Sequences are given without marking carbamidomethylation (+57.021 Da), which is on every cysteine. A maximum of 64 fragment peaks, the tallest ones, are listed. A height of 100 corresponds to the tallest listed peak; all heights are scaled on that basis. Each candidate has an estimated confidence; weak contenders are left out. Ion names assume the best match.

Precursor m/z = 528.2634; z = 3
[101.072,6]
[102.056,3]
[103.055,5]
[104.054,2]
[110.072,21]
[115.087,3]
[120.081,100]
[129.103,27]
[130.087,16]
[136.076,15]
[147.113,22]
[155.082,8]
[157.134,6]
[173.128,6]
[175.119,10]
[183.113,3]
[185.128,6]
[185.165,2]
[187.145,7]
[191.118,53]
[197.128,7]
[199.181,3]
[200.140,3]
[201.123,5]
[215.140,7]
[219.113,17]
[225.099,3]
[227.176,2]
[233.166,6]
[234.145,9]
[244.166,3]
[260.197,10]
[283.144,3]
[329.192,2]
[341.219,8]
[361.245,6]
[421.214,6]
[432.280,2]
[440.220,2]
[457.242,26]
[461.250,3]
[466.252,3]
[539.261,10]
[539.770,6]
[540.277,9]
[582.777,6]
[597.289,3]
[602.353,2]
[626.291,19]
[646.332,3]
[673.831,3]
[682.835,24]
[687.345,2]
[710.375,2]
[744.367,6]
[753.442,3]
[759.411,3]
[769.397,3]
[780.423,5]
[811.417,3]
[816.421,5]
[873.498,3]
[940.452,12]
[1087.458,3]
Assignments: 147.113 (y1 +K); 260.197 (y2 +I); 361.245 (y3 +T); 432.280 (y4 +A); 780.423 (y7 +YNA); 940.452 (y8 +C); 539.261 (y9^2 +H); 582.777 (y10^2 +S); 626.291 (y11^2 +S); 682.835 (y12^2 +L); 219.113 (b2 +AF); 129.103 (y1-H2O); 130.087 (y1-NH3); 673.831 (y12-H2O^2); 191.118 (a2); 173.128 (int(LS-CO)); 183.113 (int(LS-H2O)); 187.145 (int(TI-CO)); 197.128 (int(TI-H2O)); 201.123 (int(LS)); 215.140 (int(TI)); 225.099 (int(SH)); 110.072 (imm H); 120.081 (imm F); 136.076 (imm Y)
Peptide call: AFLSSHCYNAATIK
Match probability: 0.99
Lower-ranked matches: none found
Mods: only the fixed ones | Mass error: +4.7 ppm | Protein: Inhibitor of Bruton tyrosine kinase (IBTK, Q9P2D0) | Order not fixed by the main ion series: A1-F2, Y8-A10

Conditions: Source organism: Homo sapiens. Conditions of this sample: material: cell line; strain: IGROV1. Cleaved with trypsin. Fragmentation mode: HCD.